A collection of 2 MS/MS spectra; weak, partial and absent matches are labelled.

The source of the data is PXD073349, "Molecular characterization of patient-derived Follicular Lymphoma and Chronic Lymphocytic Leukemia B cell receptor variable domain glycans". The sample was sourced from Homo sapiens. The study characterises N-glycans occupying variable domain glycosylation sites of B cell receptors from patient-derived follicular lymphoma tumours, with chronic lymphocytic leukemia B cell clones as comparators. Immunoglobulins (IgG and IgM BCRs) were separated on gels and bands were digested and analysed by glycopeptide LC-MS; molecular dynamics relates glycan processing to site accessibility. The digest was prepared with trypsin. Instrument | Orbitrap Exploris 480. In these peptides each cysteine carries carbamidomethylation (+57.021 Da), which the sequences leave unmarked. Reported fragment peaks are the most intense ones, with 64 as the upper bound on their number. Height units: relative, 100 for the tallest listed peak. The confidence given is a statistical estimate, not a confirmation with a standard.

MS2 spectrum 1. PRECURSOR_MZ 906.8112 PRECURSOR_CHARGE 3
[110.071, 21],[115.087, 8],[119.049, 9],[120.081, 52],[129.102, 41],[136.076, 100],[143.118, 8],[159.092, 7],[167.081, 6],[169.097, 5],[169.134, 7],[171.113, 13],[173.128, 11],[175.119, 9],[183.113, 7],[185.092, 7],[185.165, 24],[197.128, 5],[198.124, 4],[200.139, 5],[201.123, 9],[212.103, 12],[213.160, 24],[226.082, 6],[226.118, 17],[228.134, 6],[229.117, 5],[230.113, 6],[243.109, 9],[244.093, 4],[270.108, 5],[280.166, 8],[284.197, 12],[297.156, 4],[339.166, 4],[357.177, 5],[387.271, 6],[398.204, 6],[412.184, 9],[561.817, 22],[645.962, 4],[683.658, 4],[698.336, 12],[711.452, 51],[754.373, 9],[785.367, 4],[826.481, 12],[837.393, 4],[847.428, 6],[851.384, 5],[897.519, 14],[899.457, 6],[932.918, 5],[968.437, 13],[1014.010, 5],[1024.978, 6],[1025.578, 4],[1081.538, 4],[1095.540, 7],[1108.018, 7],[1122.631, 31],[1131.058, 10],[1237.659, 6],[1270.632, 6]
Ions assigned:
175.119  y1
387.271  y3
711.452  y6
826.481  y7
897.519  y8
1025.578  y9
1122.631  y10
561.817  y10^2+
1237.659  y11
171.113  b2
284.197  b3
899.457  b9
1131.058  y21-18^2+
143.118  a2
226.082  int GGE-18
244.093  int GGE
297.156  int PQA
412.184  int DPQA
159.092  imm(W)
Best candidate: AVLVGGEWSPSLDGLDPQADPQVLVR (confidence 90%)

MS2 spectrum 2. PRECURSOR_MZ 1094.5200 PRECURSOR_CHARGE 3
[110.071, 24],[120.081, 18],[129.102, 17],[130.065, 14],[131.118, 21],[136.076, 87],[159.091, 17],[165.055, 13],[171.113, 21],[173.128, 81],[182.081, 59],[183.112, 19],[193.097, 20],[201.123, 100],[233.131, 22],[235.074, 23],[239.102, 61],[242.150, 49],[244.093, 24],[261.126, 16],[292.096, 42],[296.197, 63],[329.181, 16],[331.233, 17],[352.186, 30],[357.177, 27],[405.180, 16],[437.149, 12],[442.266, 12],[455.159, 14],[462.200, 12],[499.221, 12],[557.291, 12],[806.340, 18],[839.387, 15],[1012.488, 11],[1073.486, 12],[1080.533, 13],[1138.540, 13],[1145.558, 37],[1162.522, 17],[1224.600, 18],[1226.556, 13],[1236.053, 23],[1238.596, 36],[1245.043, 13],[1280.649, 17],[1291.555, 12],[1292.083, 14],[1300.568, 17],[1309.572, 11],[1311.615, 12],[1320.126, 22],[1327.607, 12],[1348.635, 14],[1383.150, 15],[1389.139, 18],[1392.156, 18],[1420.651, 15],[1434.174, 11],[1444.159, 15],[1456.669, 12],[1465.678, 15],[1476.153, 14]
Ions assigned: no ion series assigned
Best candidate: no reliable match